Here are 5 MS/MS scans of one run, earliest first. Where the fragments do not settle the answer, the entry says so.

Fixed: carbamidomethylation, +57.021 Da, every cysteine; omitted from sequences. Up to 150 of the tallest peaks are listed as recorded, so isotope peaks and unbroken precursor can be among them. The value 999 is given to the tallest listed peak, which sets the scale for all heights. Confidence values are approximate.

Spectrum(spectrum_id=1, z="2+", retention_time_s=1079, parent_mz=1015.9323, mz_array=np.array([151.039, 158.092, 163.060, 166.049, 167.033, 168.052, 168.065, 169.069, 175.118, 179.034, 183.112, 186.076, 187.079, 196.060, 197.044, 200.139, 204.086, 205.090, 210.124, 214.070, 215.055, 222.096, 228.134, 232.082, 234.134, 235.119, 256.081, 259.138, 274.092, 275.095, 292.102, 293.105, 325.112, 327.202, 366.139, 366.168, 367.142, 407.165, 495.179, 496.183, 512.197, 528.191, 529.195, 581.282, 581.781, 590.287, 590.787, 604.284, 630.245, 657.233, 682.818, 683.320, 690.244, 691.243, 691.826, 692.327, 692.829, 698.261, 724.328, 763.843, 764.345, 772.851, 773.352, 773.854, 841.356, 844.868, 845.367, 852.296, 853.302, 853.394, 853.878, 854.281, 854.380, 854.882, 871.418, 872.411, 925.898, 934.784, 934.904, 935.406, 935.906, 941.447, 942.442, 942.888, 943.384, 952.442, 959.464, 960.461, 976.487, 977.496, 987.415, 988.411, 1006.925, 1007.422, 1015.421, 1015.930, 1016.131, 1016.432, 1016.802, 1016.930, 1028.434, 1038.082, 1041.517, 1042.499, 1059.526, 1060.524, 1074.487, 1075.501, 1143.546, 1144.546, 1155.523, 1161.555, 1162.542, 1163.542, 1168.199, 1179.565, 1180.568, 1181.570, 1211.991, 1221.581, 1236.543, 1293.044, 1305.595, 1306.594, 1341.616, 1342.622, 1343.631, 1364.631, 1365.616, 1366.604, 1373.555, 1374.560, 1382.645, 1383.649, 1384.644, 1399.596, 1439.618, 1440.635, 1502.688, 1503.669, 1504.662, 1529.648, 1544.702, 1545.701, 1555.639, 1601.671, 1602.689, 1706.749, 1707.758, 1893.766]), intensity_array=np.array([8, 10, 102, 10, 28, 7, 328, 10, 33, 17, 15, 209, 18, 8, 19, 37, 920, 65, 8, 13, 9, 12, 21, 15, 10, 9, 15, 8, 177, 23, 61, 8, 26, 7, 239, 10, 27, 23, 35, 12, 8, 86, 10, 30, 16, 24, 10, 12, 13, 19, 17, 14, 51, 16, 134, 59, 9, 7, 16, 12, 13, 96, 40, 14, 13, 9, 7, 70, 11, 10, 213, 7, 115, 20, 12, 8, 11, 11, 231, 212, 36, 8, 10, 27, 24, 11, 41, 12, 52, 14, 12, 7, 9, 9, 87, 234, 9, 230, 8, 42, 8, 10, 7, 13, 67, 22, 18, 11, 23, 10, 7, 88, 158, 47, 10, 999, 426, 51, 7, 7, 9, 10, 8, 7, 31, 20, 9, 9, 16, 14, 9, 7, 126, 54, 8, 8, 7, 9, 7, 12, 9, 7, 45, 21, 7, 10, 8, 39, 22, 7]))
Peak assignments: y1 175.118, b2 228.134, a2 200.139, HexNAc-2H2O oxonium 168.065, HexNAc-H2O oxonium 186.076, HexNAc oxonium 204.086, HexHexNAc oxonium 366.139, Hex2HexNAc oxonium 528.191, Y1(2+) 590.287, Y2(2+) 691.826, Y3(2+) 772.851, Y4(2+) 853.878, Y5(2+) 934.904, Y0 976.487, Y1 1179.565, Y2 1382.645, Y3 1544.702, Y4 1706.749, p(2+) 1015.930, HexNAc-2H2O oxonium M+1 169.069, HexNAc-H2O oxonium M+1 187.079, HexNAc oxonium M+1 205.090, HexHexNAc oxonium M+1 367.142, Hex2HexNAc oxonium M+1 529.195, Y1(2+) M+1 590.787, Y2(2+) M+1 692.327, Y2(2+) M+2 692.829, Y3(2+) M+1 773.352, Y3(2+) M+2 773.854, Y4(2+) M+1 854.380, Y4(2+) M+2 854.882, Y5(2+) M+1 935.406, Y5(2+) M+2 935.906, Y0 M+1 977.496, p(2+) M+1 1016.432, p(2+) M+2 1016.930, Y1 M+1 1180.568, Y1 M+2 1181.570, Y2 M+1 1383.649, Y2 M+2 1384.644, Y3 M+1 1545.701, Y4 M+1 1707.758
Ranked matches:
#1 QVVENMTR carrying about 1054 Da of N-glycan of unsettled composition - probable

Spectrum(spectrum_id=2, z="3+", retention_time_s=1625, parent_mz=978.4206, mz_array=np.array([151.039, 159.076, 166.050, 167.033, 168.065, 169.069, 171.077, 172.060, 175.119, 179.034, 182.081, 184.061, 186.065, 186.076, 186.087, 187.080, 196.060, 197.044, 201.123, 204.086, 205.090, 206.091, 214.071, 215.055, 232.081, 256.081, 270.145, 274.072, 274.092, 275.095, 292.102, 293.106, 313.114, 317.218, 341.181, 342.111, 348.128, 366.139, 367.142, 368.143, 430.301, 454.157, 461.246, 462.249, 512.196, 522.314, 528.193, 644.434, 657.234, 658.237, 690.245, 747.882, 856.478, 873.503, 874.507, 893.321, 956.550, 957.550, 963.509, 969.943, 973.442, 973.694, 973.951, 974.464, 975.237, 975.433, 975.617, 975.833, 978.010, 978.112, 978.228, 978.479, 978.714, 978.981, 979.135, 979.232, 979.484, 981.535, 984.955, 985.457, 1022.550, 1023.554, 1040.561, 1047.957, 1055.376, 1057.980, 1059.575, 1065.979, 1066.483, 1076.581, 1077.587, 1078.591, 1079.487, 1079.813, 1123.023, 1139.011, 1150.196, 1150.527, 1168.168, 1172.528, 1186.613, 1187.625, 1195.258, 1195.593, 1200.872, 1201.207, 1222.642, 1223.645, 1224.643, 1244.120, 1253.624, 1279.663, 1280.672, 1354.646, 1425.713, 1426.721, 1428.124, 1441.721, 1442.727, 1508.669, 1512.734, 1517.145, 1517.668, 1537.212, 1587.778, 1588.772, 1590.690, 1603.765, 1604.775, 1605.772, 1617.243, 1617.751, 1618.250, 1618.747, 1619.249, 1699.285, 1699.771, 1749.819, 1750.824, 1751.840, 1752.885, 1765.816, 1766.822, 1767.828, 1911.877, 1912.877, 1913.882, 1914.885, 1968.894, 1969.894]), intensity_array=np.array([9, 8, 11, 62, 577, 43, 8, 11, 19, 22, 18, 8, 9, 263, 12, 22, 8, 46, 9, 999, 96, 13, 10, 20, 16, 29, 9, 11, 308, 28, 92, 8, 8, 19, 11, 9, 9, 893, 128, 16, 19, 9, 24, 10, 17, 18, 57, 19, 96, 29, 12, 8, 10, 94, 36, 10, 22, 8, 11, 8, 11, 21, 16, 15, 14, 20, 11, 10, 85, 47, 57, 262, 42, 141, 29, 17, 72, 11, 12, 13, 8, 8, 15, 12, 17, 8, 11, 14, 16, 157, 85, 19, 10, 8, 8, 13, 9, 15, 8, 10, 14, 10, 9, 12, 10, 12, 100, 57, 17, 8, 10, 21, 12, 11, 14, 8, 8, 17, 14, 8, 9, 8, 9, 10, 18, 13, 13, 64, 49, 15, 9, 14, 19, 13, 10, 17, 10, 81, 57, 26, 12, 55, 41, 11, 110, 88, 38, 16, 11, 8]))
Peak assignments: y3 317.218, y4 430.301, y6 644.434, HexNAc-2H2O oxonium 168.065, HexNAc-H2O oxonium 186.076, HexNAc oxonium 204.086, NeuAc-H2O oxonium 274.092, NeuAc oxonium 292.102, HexHexNAc oxonium 366.139, HexHexNAcFuc oxonium 512.196, Hex2HexNAc oxonium 528.193, HexHexNAcNeuAc oxonium 657.234, Y0 873.503, Y1 1076.581, Y1+Fuc 1222.642, Y2 1279.663, Y2+Fuc 1425.713, Y3 1441.721, Y4 1603.765, Y5 1765.816, HexNAc-2H2O oxonium M+1 169.069, HexNAc-H2O oxonium M+1 187.080, HexNAc oxonium M+1 205.090, HexNAc oxonium M+2 206.091, NeuAc-H2O oxonium M+1 275.095, NeuAc oxonium M+1 293.106, HexHexNAc oxonium M+1 367.142, HexHexNAc oxonium M+2 368.143, HexHexNAcNeuAc oxonium M+1 658.237, Y0 M+1 874.507, Y1 M+1 1077.587, Y1 M+2 1078.591, Y1+Fuc M+1 1223.645, Y1+Fuc M+2 1224.643, Y2 M+1 1280.672, Y2+Fuc M+1 1426.721, Y3 M+1 1442.727, Y4 M+1 1604.775, Y4 M+2 1605.772, Y5 M+1 1766.822, Y5 M+2 1767.828
Ranked matches:
#1 N[Glycan:HexNAc4Hex5Fuc1NeuAc1]DTLLGIK - probable
Modified residues: an N-glycan of composition HexNAc4Hex5Fuc1NeuAc1 on N1 | Calculated mass: 2932.2317 Da | Bond coverage: 3 of 7 | Stretches of unproven order: N1-D2, T3-L4, G6-K8

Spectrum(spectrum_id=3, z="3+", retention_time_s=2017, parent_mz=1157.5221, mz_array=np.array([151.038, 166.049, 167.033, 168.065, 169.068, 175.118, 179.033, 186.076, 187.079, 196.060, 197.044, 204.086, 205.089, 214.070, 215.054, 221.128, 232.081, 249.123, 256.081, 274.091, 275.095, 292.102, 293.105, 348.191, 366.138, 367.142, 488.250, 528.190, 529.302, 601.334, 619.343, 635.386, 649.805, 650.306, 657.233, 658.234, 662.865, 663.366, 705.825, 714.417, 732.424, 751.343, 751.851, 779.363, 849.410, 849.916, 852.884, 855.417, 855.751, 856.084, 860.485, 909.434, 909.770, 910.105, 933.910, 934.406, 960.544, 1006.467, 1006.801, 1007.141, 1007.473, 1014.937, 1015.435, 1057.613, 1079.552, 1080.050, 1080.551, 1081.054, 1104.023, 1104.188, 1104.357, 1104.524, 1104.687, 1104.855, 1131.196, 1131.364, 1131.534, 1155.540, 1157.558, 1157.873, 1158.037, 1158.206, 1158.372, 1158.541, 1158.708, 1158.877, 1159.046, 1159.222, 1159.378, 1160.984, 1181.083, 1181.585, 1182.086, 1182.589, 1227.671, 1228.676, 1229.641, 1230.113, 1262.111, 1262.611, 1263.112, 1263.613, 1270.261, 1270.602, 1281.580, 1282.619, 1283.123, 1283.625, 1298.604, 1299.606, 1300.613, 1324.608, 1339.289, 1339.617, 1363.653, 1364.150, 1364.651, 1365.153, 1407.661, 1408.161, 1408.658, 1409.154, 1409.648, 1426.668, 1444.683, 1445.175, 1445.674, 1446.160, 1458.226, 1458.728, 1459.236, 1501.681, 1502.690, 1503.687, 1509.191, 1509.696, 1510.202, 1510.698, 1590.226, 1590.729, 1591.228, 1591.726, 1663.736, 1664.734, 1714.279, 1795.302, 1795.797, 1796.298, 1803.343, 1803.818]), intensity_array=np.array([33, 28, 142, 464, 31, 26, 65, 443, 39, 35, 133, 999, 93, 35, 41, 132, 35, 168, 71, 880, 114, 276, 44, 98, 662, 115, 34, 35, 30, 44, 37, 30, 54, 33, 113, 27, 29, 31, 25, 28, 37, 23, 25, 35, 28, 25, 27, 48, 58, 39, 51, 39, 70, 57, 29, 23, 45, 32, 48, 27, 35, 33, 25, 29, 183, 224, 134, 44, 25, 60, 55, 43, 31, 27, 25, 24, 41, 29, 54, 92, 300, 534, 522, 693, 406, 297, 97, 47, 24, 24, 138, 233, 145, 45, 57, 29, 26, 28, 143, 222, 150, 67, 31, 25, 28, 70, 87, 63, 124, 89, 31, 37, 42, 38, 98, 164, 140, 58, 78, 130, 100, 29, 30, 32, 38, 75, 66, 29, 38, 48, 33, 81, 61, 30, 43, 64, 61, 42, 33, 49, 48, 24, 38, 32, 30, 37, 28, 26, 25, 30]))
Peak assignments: y1 175.118, y7 779.363, y12 1298.604, y12(2+) 649.805, y13 1426.668, y16(2+) 849.410, b2 249.123, b3 348.191, b6 619.343, b7 732.424, b8 860.485, y12-NH3 1281.580, b6-H2O 601.334, b7-H2O 714.417, a2 221.128, HexNAc-2H2O oxonium 168.065, HexNAc-H2O oxonium 186.076, HexNAc oxonium 204.086, NeuAc-H2O oxonium 274.091, NeuAc oxonium 292.102, HexHexNAc oxonium 366.138, Hex2HexNAc oxonium 528.190, HexHexNAcNeuAc oxonium 657.233, Y0(2+) 1079.552, Y1(2+) 1181.083, HexNAc-2H2O oxonium M+1 169.068, HexNAc-H2O oxonium M+1 187.079, HexNAc oxonium M+1 205.089, NeuAc-H2O oxonium M+1 275.095, NeuAc oxonium M+1 293.105, HexHexNAc oxonium M+1 367.142, y12(2+) M+1 650.306, HexHexNAcNeuAc oxonium M+1 658.234, y16(2+) M+1 849.916, Y0(2+) M+1 1080.050, Y0(2+) M+2 1080.551, Y0(2+) M+3 1081.054, Y1(2+) M+1 1181.585, Y1(2+) M+2 1182.086, Y1(2+) M+3 1182.589, y12 M+1 1299.606, y12 M+2 1300.613
Ranked matches:
#1 TFVLSALQPSPTHSSSNTQR and O-linked sugar of composition HexNAc2Hex2NeuAc2 (+1312.455 Da), position not fixed by the fragments - probable

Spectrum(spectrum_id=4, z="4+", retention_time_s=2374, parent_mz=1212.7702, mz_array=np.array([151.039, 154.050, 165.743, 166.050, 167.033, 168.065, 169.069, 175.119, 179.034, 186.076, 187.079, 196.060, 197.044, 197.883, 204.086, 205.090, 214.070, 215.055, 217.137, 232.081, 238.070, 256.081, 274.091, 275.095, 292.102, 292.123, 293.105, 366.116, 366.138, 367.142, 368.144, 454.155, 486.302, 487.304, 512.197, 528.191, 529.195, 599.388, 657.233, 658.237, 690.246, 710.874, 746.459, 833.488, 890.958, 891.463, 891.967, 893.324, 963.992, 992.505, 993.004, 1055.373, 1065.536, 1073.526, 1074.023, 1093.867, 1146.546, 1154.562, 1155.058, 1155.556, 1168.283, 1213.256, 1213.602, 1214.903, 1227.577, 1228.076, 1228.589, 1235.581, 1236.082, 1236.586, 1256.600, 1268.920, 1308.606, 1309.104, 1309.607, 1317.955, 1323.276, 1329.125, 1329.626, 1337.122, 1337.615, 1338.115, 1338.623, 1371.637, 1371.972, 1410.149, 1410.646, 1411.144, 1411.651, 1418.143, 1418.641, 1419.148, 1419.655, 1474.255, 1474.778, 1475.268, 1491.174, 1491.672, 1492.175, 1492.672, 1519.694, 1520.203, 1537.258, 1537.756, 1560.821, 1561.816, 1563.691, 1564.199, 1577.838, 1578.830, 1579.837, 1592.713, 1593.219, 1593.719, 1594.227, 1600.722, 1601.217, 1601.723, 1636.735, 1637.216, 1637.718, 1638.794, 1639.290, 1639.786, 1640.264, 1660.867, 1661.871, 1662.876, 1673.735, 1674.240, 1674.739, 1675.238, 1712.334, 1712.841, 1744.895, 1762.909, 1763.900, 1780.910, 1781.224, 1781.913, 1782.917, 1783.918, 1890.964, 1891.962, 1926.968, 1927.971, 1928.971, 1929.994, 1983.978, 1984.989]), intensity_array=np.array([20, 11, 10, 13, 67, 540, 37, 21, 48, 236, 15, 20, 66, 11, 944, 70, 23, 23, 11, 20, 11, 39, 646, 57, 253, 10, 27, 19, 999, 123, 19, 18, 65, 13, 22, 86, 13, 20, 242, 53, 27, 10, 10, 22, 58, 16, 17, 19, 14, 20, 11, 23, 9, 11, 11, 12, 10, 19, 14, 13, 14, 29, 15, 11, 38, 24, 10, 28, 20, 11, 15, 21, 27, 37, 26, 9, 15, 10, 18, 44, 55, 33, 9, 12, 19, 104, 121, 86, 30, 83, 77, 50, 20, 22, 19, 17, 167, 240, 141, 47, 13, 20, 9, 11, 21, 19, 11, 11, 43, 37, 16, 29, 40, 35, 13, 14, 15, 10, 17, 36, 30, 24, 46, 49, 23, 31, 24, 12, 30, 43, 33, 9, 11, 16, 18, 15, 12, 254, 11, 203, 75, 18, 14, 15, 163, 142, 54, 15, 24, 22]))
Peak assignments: y1 175.119, y4 486.302, y5 599.388, y7 833.488, a2 217.137, HexNAc-2H2O oxonium 168.065, HexNAc-H2O oxonium 186.076, HexNAc oxonium 204.086, NeuAc-H2O oxonium 274.091, NeuAc oxonium 292.102, HexHexNAc oxonium 366.138, HexHexNAcFuc oxonium 512.197, Hex2HexNAc oxonium 528.191, HexHexNAcNeuAc oxonium 657.233, Y1(2+) 890.958, Y1+Fuc(2+) 963.992, Y2(2+) 992.505, Y3(2+) 1073.526, Y4(2+) 1154.562, Y5(2+) 1235.581, Y0 1577.838, Y1 1780.910, Y1+Fuc 1926.968, Y2 1983.978, HexNAc-2H2O oxonium M+1 169.069, HexNAc-H2O oxonium M+1 187.079, HexNAc oxonium M+1 205.090, NeuAc-H2O oxonium M+1 275.095, NeuAc oxonium M+1 293.105, HexHexNAc oxonium M+1 367.142, HexHexNAc oxonium M+2 368.144, y4 M+1 487.304, Hex2HexNAc oxonium M+1 529.195, HexHexNAcNeuAc oxonium M+1 658.237, Y1(2+) M+1 891.463, Y1(2+) M+2 891.967, Y2(2+) M+1 993.004, Y3(2+) M+1 1074.023, Y4(2+) M+1 1155.058, Y4(2+) M+2 1155.556, Y5(2+) M+1 1236.082, Y5(2+) M+2 1236.586, Y0 M+1 1578.830, Y0 M+2 1579.837, Y1 M+1 1781.913, Y1 M+2 1782.917, Y1 M+3 1783.918, Y1+Fuc M+1 1927.971, Y1+Fuc M+2 1928.971, Y2 M+1 1984.989
Ranked matches:
#1 MIENGSLSFLPTLR carrying about 3268 Da of N-glycan of unsettled composition, taking the precursor as the M+2 isotope peak - probable

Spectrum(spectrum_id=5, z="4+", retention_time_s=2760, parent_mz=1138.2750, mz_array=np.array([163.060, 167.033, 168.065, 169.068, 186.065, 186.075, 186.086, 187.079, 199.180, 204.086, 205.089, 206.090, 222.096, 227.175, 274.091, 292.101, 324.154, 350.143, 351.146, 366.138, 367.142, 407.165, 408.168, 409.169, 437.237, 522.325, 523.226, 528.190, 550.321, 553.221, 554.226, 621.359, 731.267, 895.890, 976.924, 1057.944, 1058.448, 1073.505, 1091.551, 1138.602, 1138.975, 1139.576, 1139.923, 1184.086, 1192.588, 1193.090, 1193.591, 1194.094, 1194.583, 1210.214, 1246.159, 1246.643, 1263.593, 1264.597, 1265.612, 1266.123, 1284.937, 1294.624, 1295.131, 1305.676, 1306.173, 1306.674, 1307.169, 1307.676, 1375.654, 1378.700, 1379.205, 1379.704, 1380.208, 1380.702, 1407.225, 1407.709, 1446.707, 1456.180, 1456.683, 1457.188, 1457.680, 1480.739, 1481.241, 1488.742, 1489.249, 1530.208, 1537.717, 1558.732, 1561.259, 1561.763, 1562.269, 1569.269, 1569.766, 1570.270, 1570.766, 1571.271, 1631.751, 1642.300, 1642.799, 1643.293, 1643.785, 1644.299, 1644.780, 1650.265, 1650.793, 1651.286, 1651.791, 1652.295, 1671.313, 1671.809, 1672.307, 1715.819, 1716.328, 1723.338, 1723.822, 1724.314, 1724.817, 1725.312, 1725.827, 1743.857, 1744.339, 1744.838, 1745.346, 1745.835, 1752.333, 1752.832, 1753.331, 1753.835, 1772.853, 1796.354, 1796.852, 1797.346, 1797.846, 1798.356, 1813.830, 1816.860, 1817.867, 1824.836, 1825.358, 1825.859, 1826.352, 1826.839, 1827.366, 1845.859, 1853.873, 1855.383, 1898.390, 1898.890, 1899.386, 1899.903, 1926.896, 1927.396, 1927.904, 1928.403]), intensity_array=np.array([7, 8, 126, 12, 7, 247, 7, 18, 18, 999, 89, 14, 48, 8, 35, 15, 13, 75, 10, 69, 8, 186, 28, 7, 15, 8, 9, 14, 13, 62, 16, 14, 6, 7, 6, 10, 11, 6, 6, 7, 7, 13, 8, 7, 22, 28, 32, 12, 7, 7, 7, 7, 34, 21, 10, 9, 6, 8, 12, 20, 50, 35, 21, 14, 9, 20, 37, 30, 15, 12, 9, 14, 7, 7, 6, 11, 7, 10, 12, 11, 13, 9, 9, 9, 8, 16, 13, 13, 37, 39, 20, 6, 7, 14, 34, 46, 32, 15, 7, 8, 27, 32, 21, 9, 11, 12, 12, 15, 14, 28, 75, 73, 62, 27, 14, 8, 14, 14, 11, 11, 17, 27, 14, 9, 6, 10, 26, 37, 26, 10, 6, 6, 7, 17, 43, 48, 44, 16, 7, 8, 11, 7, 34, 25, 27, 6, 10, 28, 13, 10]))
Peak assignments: -
Ranked matches: not identified

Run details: Proteins digested either in solution (ISD) or by protein aggregation capture (PAC); optional plasma pretreatments coded SMSC and RPR; LC-MS/MS proteomics. Proteins were subjected to digestion with trypsin. The fragmentation method was HCD.